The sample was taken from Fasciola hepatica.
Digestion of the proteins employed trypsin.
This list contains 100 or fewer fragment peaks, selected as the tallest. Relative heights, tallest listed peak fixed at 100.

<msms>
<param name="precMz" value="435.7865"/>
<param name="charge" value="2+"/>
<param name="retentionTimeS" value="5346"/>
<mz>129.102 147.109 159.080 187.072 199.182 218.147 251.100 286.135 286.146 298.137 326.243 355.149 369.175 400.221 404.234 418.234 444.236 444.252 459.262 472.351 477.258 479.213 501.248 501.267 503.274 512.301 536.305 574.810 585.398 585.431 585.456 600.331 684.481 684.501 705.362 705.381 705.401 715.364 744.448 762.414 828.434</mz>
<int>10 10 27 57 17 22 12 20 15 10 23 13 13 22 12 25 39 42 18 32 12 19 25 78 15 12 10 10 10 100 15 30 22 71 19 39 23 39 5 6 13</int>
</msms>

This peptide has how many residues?
Its length is 8 residues.

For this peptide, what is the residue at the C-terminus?
Lysine, i.e. K.

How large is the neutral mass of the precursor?
869.558 Da, obtained as 2 × (m/z − 1.00728).

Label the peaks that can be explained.
472.351 y4, 585.431 y5 +L, 684.501 y6 +V, 187.072 b2 +DA, 286.135 b3 +V, 512.301 b5 +LI, 129.102 y1-H2O, 326.243 internal VLI

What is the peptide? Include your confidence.
#1 DAVLIVLK: 0.95

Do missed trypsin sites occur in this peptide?
There are none.

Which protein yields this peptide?
Uncharacterized protein (D915_005444, A0A2H1CA27), residues 98 to 105.

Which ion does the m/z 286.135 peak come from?
You are looking at b3 at m/z 286.135, which corresponds to the first 3 residues (DAV), charge 1+.